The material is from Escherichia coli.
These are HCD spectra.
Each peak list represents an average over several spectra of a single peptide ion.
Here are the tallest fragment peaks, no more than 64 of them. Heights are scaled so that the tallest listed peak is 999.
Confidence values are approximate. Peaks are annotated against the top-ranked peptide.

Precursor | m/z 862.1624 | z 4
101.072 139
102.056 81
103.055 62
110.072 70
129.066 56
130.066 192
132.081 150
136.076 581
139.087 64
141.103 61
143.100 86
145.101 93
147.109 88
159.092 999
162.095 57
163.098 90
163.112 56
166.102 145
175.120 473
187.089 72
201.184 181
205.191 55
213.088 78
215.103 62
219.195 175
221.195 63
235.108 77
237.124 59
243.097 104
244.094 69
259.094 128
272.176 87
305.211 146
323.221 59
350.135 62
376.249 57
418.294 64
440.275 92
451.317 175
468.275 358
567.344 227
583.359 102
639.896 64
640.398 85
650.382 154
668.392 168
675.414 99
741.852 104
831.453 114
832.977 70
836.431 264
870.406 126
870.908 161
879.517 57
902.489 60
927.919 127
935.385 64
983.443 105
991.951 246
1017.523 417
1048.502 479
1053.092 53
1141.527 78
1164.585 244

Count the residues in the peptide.
A total of 25 residues.

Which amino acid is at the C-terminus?
R (arginine).

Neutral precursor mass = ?
The value is 3444.620 Da, the product of (m/z − 1.00728) and 4.

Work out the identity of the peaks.
175.120: y1
836.431: y7
1048.502: y9
741.852: y12^2+
870.406: y14^2+
927.919: y15^2+
991.951: y16^2+
1141.527: y18^2+
468.275: b1
567.344: b2
668.392: b3
831.453: b4
902.489: b5
1017.523: b6
1164.585: b7
983.443: y16-17^2+
650.382: b3-18
440.275: a1
640.398: a3
213.088: internal-DP
235.108: internal-YA
244.094: internal-QD
350.135: internal-YAD
101.072: Q immonium
102.056: E immonium
136.076: Y immonium
159.092: W immonium
305.211: whole tag
870.908: y14^2+ 13C

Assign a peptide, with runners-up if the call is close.
1. (itraq8)-YVTYADFWIQDQEYRDPDTGQLFDR, probability 0.99

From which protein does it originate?
Serine/threonine kinase YeaG (yeaG, P0ACY3), residues 506 to 530.

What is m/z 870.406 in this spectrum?
m/z 870.406 = y14^2+; the last 14 residues (QEYRDPDTGQLFDR), charge 2+.

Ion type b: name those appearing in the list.
b1, b2, b3, b4, b5, b6 and b7.

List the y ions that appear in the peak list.
y1, y7, y9, y12, y14, y15, y16 and y18.